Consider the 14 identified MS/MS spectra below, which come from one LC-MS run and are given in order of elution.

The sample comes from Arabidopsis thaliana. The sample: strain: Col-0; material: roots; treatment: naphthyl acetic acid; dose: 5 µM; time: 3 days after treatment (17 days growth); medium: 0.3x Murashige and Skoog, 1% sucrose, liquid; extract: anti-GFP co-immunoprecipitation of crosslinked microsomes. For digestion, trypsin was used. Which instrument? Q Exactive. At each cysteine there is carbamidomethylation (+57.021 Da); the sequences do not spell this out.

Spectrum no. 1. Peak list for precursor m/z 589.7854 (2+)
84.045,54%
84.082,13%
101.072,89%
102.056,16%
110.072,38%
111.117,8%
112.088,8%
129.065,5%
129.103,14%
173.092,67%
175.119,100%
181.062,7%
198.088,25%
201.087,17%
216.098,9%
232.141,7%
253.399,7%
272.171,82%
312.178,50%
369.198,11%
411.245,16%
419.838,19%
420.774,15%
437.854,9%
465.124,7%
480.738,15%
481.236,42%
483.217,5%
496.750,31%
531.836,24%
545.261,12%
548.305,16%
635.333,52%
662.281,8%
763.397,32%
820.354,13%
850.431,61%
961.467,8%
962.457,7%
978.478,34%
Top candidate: AEQSQSHVHR
Confidence: confident
Assignments:
84.05,Imm-E-H2O
101.07,Imm-Q
102.06,Imm-E
110.07,Imm-H
112.09,Imm-R-NH3
173.09,a2
175.12,y1
198.09,int(QS-H2O)
201.09,b2
216.10,int(QS)
312.18,y2
411.25,y3
480.74,y8-H2O++
481.24,y8-NH3++
545.26,y9-H2O++
548.31,y4
635.33,y5
763.40,y6
850.43,y7
961.47,y8-NH3
978.48,y8

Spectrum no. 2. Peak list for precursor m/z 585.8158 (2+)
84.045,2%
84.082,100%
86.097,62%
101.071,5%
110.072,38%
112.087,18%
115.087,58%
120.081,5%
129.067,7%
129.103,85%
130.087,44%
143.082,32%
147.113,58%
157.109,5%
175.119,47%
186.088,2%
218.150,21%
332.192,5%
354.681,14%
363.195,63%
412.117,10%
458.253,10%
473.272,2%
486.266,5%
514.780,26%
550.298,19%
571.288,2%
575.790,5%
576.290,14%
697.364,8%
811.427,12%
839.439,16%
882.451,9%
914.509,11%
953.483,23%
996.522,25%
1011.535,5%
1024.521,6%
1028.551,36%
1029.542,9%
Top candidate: AAGGPTRVENAK
Confidence: confident
Assignments:
84.05,Imm-E-H2O
84.08,Imm-K-NH3
112.09,Imm-R-NH3
115.09,a2
129.10,y1-H2O
130.09,y1-NH3
143.08,b2
147.11,y1
186.09,int(AGG)
218.15,y2
332.19,y3
486.27,y9++
514.78,y10++
550.30,y11++
697.36,int(PTRVEN)
839.44,b9
914.51,y8
953.48,b10
996.52,a11
1024.52,b11
1028.55,y10

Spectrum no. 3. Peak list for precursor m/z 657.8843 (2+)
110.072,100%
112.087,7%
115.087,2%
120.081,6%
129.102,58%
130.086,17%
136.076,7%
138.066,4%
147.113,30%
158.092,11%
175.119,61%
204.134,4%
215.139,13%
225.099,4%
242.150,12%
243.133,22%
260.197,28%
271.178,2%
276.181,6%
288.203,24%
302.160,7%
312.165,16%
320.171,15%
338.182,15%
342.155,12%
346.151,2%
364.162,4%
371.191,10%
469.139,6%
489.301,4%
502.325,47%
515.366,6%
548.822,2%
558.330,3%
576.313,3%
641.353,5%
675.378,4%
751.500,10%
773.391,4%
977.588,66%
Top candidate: LSHPEHVLVKR
Confidence: probable
Assignments:
110.07,Imm-H
112.09,Imm-R-NH3
158.09,y1-NH3
175.12,y1
225.10,int(SH)
320.17,b3-H2O
338.18,b3
346.15,int(HPE-H2O)
364.16,int(HPE)
489.30,y8++
515.37,y4
548.82,y9-H2O++
576.31,int(PEHVL)
675.38,int(PEHVLV)
751.50,y6
977.59,y8

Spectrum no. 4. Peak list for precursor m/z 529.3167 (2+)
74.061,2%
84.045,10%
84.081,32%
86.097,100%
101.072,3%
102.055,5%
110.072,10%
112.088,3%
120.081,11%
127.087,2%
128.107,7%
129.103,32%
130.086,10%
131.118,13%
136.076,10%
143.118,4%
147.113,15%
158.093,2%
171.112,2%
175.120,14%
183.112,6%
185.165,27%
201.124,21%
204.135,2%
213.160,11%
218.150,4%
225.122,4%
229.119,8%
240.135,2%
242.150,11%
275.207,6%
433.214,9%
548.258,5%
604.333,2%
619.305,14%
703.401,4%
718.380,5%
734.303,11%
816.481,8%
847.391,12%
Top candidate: LQLVEAEKK
Confidence: confident
Assignments:
84.05,Imm-E-H2O
84.08,Imm-K-NH3
86.10,Imm-L/I
101.07,Imm-Q
102.06,Imm-E
129.10,y1-H2O
130.09,y1-NH3
147.11,y1
225.12,b2-NH3
242.15,b2
275.21,y2
604.33,y5
703.40,y6
816.48,y7

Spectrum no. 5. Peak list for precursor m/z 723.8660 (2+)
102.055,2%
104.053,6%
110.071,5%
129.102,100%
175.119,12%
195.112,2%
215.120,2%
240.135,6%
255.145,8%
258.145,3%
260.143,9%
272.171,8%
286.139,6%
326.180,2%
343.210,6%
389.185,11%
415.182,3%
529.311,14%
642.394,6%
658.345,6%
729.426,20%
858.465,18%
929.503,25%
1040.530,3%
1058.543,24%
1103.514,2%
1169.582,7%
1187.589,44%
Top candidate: MKEEAESISVAPR
Confidence: confident
Assignments:
102.06,Imm-E
104.05,Imm-M
175.12,y1
240.14,int(KE-H2O)
255.15,y2-NH3
258.15,int(KE)
260.14,b2
272.17,y2
326.18,y3-NH3
343.21,y3
389.19,b3
529.31,y5
642.39,y6
658.35,y12++
729.43,y7
858.47,y8
929.50,y9
1040.53,y10-H2O
1058.54,y10
1169.58,y11-H2O
1187.59,y11

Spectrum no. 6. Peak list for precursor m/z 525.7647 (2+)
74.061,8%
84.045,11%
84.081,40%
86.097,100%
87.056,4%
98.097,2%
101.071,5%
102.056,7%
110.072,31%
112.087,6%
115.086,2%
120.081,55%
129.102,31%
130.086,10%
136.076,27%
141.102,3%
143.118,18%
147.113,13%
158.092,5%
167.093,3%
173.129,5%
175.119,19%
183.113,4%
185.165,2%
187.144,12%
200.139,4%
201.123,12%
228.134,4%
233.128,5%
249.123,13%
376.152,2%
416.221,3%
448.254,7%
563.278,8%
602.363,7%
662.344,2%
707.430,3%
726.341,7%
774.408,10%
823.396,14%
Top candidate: INPYDVSSR
Confidence: confident
Assignments:
86.10,Imm-L/I
87.06,Imm-N
112.09,Imm-R-NH3
136.08,Imm-Y
158.09,y1-NH3
175.12,y1
200.14,a2
228.13,b2
376.15,int(PYD)
448.25,y4
563.28,y5
726.34,y6
823.40,y7

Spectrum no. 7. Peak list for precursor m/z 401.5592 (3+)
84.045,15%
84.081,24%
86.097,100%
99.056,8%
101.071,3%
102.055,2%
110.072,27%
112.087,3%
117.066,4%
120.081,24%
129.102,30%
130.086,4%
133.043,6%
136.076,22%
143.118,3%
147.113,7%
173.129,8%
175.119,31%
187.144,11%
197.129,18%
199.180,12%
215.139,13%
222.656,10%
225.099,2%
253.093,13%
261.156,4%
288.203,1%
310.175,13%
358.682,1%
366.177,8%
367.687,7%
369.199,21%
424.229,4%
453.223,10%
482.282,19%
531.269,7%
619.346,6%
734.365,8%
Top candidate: ELLIDHIGHR
Confidence: confident
Assignments:
84.05,Imm-E-H2O
86.10,Imm-L/I
102.06,a1
110.07,Imm-H
112.09,Imm-R-NH3
175.12,y1
215.14,a2
225.10,int(DH-CO)
253.09,int(DH)
310.18,y5++
358.68,y6-H2O++
366.18,int(IDH)
367.69,y6++
369.20,y3
424.23,y7++
482.28,y4
619.35,y5
734.37,y6

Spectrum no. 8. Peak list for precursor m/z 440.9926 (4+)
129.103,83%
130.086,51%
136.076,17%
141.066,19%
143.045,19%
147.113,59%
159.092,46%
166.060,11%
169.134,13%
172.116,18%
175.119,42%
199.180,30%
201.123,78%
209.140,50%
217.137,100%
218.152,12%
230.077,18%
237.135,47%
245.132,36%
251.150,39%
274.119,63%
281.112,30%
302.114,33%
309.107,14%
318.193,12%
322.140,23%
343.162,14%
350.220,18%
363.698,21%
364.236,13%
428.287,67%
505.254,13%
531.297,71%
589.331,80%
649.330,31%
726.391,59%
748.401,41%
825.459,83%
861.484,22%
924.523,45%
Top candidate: NDIMLIHVVHGQGSIK
Confidence: confident
Assignments:
129.10,y1-H2O
130.09,y1-NH3
147.11,y1
230.08,b2
343.16,b3
350.22,int(IHV)
363.70,y7++
364.24,int(LIH)
531.30,y10++
589.33,y6
726.39,y7
825.46,y8
924.52,y9

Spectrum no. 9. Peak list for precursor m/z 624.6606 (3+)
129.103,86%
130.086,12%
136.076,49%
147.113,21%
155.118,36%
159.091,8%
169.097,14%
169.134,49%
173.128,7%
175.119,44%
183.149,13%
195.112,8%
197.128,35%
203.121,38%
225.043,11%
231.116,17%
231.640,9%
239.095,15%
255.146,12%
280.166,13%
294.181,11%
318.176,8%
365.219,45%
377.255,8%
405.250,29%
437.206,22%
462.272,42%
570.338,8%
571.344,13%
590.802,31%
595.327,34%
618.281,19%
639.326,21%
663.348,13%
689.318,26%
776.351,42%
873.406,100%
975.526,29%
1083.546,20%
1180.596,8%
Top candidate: VMPVPAPPPLPSAGNEGNK
Confidence: confident
Assignments:
129.10,y1-H2O
130.09,y1-NH3
147.11,y1
169.10,int(PA)
169.13,int(PV-CO)
195.11,int(PP)
197.13,int(PV)
203.12,a2
231.12,b2
294.18,int(PVP)
318.18,y3
365.22,int(PVPA)
405.25,int(PPPL)
437.21,y9++
462.27,int(PVPAP)
590.80,y12++
595.33,b6
618.28,y6
639.33,y13++
689.32,y7
776.35,y8
873.41,y9
1083.55,y11
1180.60,y12

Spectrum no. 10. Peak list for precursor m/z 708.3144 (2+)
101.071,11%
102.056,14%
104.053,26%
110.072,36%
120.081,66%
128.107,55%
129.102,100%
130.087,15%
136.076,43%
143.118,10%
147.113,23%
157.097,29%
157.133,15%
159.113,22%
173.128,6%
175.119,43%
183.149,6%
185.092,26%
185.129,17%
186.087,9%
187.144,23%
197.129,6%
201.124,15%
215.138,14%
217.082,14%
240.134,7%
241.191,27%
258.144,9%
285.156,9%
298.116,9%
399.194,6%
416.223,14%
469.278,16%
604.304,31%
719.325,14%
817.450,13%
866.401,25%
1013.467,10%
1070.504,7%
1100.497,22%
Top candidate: SPMSFFDSTPSGR
Confidence: confident
Assignments:
104.05,Imm-M
120.08,Imm-F
157.10,a2
175.12,y1
185.09,b2
399.19,y4-NH3
416.22,y4
604.30,y6
719.33,y7
866.40,y8
1013.47,y9
1100.50,y10

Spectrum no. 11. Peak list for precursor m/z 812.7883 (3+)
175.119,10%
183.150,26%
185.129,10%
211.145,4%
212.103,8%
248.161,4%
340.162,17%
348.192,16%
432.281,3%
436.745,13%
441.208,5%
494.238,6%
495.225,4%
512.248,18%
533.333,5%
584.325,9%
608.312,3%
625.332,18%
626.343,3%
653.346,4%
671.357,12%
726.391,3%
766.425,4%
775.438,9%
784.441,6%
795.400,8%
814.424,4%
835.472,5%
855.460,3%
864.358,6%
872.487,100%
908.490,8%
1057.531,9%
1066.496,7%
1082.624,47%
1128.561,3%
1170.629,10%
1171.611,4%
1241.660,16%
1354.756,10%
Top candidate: IAYVHSLKEEAIPIPNQTAITK
Confidence: confident
Assignments:
183.15,int(IP-CO)
185.13,b2
211.15,int(IP)
212.10,int(PN)
248.16,y2
340.16,int(PNQ)
348.19,b3
432.28,y4
436.75,y8++
441.21,int(PNQT)
512.25,int(PNQTA)
533.33,y5
584.33,b5
625.33,int(PNQTAI)
653.35,b6-H2O
671.36,b6
726.39,b13++
766.43,b7-H2O
775.44,y7
784.44,b7
855.46,y8-NH3
872.49,y8
1082.62,y10
1170.63,b10
1241.66,b11
1354.76,b12

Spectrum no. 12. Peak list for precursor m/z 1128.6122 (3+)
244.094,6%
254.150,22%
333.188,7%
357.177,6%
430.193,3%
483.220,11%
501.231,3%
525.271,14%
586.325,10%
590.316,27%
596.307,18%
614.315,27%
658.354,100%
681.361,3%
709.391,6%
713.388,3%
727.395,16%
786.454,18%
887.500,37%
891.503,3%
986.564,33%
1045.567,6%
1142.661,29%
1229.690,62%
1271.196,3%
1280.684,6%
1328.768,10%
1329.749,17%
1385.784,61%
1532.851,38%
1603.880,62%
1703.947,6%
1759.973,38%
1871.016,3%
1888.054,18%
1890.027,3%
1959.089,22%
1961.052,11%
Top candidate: ITGVGDAIVQGTEALAQGVAFGVSGVVTKPVESAR
Confidence: probable
Assignments:
244.09,int(GDA)
254.15,b3-H2O
333.19,y3
357.18,int(GDAI)
525.27,b6-H2O
586.33,a7
596.31,b7-H2O
614.32,b7
658.35,y6
709.39,b8-H2O
727.40,b8
786.45,y7
887.50,y8
986.56,y9
1142.66,y11
1229.69,y12
1328.77,y13
1385.78,y14
1532.85,y15
1603.88,y16
1759.97,y18
1871.02,y19-NH3
1888.05,y19
1959.09,y20

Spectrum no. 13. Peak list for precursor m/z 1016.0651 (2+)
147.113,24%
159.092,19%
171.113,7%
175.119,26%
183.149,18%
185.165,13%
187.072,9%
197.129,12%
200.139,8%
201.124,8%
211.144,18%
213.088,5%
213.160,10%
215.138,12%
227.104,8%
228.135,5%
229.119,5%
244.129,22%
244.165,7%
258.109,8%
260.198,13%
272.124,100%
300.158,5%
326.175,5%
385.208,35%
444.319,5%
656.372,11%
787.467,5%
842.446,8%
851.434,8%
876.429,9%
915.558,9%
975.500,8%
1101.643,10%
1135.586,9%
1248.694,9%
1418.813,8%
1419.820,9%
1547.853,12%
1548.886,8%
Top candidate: DGVLVEGLFWKDVEALIK
Confidence: confident
Assignments:
147.11,y1
159.09,Imm-W
171.11,int(GL)
185.17,int(VL-CO)
187.07,int(EG)
201.12,int(VE-CO)
213.16,int(VL)
229.12,int(VE)
244.13,a3
260.20,y2
272.12,b3
300.16,int(EGL)
385.21,b4
444.32,y4
787.47,y7
915.56,y8
1101.64,y9
1248.69,y10
1418.81,y12
1419.82,y12 13C
1547.85,y13

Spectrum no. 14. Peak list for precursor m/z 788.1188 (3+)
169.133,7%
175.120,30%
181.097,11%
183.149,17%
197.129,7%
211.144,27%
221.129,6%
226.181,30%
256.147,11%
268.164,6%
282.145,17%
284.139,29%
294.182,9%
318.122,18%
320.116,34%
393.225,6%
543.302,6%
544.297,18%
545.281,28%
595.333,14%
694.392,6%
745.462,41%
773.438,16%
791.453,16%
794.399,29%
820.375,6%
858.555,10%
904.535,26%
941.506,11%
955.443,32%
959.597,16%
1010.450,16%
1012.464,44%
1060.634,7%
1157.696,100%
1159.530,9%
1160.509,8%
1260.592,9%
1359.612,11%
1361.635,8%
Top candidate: LPAVVGASYTFVPTTISIILSGR
Confidence: probable
Assignments:
175.12,y1
183.15,a2
211.14,b2
694.39,y20+++
745.46,y7
858.56,y8
941.51,b10-H2O
959.60,y9
1060.63,y10
1157.70,y11